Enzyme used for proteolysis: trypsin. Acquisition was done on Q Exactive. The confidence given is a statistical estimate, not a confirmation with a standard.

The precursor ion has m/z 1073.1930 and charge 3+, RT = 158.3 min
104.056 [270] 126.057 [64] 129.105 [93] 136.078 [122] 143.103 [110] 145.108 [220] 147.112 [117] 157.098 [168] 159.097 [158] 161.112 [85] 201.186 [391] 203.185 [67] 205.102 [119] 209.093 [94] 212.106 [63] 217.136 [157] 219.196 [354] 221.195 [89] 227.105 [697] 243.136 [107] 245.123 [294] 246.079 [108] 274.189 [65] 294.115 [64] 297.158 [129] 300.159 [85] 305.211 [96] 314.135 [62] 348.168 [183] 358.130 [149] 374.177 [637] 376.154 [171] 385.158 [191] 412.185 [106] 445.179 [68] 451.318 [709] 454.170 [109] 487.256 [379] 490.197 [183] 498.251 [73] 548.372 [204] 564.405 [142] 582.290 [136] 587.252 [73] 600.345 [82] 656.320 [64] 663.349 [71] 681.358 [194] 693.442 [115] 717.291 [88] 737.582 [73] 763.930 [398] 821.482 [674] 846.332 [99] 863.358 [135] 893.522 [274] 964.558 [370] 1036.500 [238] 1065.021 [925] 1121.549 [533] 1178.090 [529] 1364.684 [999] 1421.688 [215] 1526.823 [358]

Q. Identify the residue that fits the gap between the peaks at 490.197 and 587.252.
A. Measured gap 97.055 versus residue mass 97.053: a match to proline (P).

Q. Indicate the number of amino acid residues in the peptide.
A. The peptide has 26 residues.

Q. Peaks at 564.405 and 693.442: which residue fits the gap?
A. Gap 129.037: glutamate (E), residue mass 129.043.

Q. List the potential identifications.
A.
  [+42.0106]-TTMNPFELLGDDAEDPSHQIAAEELK[+304.2054] (99%)

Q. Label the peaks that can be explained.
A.
- Imm-M, 104.056
- b2-H2O+, 227.105
- y2-NH3++, 274.189
- whole tag, 305.211
- b3+, 376.154
- y1+, 451.318
- int(PFEL), 487.256
- b4+, 490.197
- y2+, 564.405
- b5+, 587.252
- y3+, 693.442
- b6-NH3+, 717.291
- y11++, 763.930
- b7-NH3+, 846.332
- b7+, 863.358
- y5+, 893.522
- y6+, 964.558
- y16++, 1036.500
- y17++, 1065.021
- y18++, 1121.549
- y19++, 1178.090
- y22++, 1364.684
- y23++, 1421.688
- y11+, 1526.823